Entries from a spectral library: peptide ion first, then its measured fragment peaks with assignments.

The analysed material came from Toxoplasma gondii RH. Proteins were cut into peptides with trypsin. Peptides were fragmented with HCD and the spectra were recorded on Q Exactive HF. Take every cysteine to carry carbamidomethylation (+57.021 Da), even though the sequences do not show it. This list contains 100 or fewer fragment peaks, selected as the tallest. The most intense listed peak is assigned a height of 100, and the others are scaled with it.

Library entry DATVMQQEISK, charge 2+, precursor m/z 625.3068
100.719	9	?
101.072	15	immonium Q
101.109	9	?
102.055	23	immonium E
104.053	11	immonium M
110.072	77	?
112.087	17	?
120.081	26	?
129.103	63	y1-H2O+
130.087	17	y1-NH3+
136.076	28	?
141.066	23	?
143.118	12	?
147.113	39	y1+
155.117	19	?
159.076	54	a2+
167.056	13	?
167.082	13	?
171.112	14	?
173.129	43	?
175.119	23	?
183.112	29	?
187.072	68	b2+
187.108	12	?
193.096	10	?
201.124	36	?
211.105	11	?
213.087	9	?
214.082	9	?
215.139	29	?
220.246	11	?
220.266	100	?
220.293	71	?
225.043	16	?
234.145	27	y2+
239.095	20	?
240.096	23	?
241.081	9	?
243.134	41	?
244.093	14	?
248.161	53	?
254.150	65	?
258.110	15	?
258.143	10	?
260.105	13	?
270.109	75	b3-H2O+
288.118	38	b3+
300.056	10	?
302.583	12	?
313.113	13	?
315.346	9	?
340.151	15	?
341.183	21	?
347.229	22	y3+
359.191	27	?
369.178	22	b4-H2O+
377.202	21	?
444.208	12	?
475.217	21	?
476.270	15	y4+
478.244	17	?
487.234	11	int. VMQQ
488.234	25	?
506.246	27	?
517.206	26	int. MQQE
604.326	20	y5+
619.326	28	?
706.359	38	?
715.366	17	y6-NH3+
732.388	27	y6+
734.383	11	?
735.389	13	?
803.377	15	?
820.404	70	?
835.424	14	?
836.433	17	?
842.520	12	?
863.434	72	y7+
931.444	20	?
932.424	29	?
948.427	11	?
949.437	66	?
962.493	19	y8+
Assignment confidence: 99%

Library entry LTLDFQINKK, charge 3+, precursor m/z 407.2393
86.097	100	immonium L/I
101.072	13	immonium Q
102.092	6	?
115.086	2	?
120.081	25	immonium F
123.117	18	?
125.107	3	?
129.103	16	y1-H2O+
130.087	4	y1-NH3+
136.076	3	?
142.123	12	?
143.094	9	?
143.118	2	?
145.049	3	?
147.113	6	y1+
152.107	5	?
157.133	2	?
162.077	2	?
165.103	2	?
169.133	4	?
175.119	2	?
183.113	3	?
184.133	4	?
187.144	58	a2+
191.117	2	?
193.138	3	?
197.129	10	b2-H2O+
201.123	5	int. LD-CO
202.107	22	?
209.093	2	?
215.116	2	?
215.139	14	b2+
216.123	5	?
225.127	1	?
226.119	6	?
229.118	7	int. LD
235.107	6	int. DF-CO
243.145	9	int. NK
245.150	2	?
250.155	3	?
263.103	3	int. DF
275.208	5	y2+
276.134	7	int. FQ
284.186	5	?
284.683	6	?
302.531	3	?
324.217	3	?
327.228	2	?
330.167	5	int. TLD
334.730	2	?
339.207	2	?
346.150	2	?
348.308	2	?
371.715	2	?
372.222	4	y3-NH3+
376.184	2	?
384.734	4	?
389.250	13	y3+
389.734	3	?
391.161	5	int. DFQ
446.750	3	y7++
485.288	6	?
502.336	10	y4+
504.250	2	int. LDFQ
585.374	2	?
613.367	6	y5-NH3+
630.392	3	y5+
743.632	4	?
777.464	9	y6+
778.457	4	?
875.460	3	y7-NH3+
892.487	14	y7+
Assignment confidence: 99%

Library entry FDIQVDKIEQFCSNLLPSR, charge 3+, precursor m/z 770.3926
159.092	59	?
175.119	52	y1+
185.165	47	?
186.087	14	?
187.089	18	?
193.097	13	?
201.123	23	?
213.160	28	?
215.138	15	?
217.100	17	?
227.102	18	?
233.129	32	?
235.109	33	a2+
242.150	19	?
244.131	17	?
261.124	28	?
263.102	28	b2+
269.124	16	?
287.137	14	?
359.205	100	y3+
376.191	37	b3+
472.289	43	y4+
504.251	18	b4+
547.280	15	y9++
622.257	17	?
638.343	16	?
699.416	19	y6+
713.384	16	?
737.291	35	?
745.012	32	?
786.450	61	y7+
840.511	25	?
850.364	48	?
851.380	28	?
911.544	28	?
946.472	42	y8+
959.498	20	?
963.459	23	?
964.459	25	?
1010.612	20	?
1011.612	24	?
1088.588	16	?
1093.546	23	y9+
1139.653	18	?
1350.647	34	y11+
1449.802	17	?
Assignment confidence: 99%

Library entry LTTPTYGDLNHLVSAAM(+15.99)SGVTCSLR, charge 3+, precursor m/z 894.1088
184.703	11	?
185.092	26	?
185.165	13	int. LV-CO
187.145	28	a2+
197.129	100	b2-H2O+
199.107	34	int. TP
201.123	25	int. VT
212.103	16	?
213.160	14	int. LV
215.139	38	b2+
216.099	21	?
254.149	18	?
262.151	29	?
298.178	55	b3-H2O+
299.173	13	?
300.157	12	int. TTP
329.183	19	int. VSAA
360.159	17	?
363.166	15	?
375.236	19	y3+
449.707	21	?
469.846	12	?
491.227	23	?
506.251	13	?
517.762	12	?
547.771	17	?
576.307	14	?
636.316	46	y5+
742.446	12	?
743.474	30	?
749.396	12	?
792.407	45	y7+
844.375	13	?
860.445	17	?
879.426	63	y8+
887.420	13	?
898.416	14	?
912.444	13	?
962.473	31	b9+
989.486	14	?
1002.990	15	?
1011.489	18	?
1013.483	18	?
1026.479	23	y9+
1033.505	36	y10-CH4SO+
1034.523	19	?
1088.541	15	?
1097.053	22	?
1097.516	40	y10+
1104.553	19	y11-CH4SO+
1110.544	20	?
1112.539	23	?
1134.551	20	y21++
1142.559	19	?
1151.061	36	?
1168.555	21	y11+
1175.588	19	?
1183.072	38	y22++
1184.548	17	?
1191.562	46	?
1201.667	18	?
1202.651	16	?
1255.579	64	y12+
1290.642	38	y13-CH4SO+
1354.638	46	y13+
1403.723	17	?
1467.724	19	y14+
2175.186	15	?
Assignment confidence: 99%

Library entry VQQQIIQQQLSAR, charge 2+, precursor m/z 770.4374
108.209	6	?
110.072	16	?
117.103	12	?
119.083	6	?
120.081	50	?
120.089	5	?
129.103	23	?
130.087	9	?
136.076	19	?
146.092	7	?
147.114	9	?
175.119	16	y1+
186.123	6	?
191.112	6	?
199.181	49	?
213.088	7	?
221.096	100	?
227.176	17	?
228.135	18	b2+
233.167	14	?
239.114	7	?
240.098	16	?
257.126	12	?
302.534	12	?
304.949	7	?
333.189	6	y3+
353.183	10	?
356.188	7	b3+
368.156	12	?
574.327	7	y5+
639.234	9	?
647.863	14	y11-H2O++
702.396	11	y6+
708.327	19	?
737.915	10	?
738.408	11	?
795.359	29	?
830.445	35	y7+
865.413	8	?
942.432	11	?
943.541	37	y8+
944.531	11	?
1050.470	23	?
1056.618	26	y9+
1157.512	8	?
1163.549	11	?
1184.672	21	y10+
1244.562	8	?
1312.728	20	y11+
1331.591	16	?
1332.559	12	?
1444.668	8	?
1581.726	6	?
Assignment confidence: 99%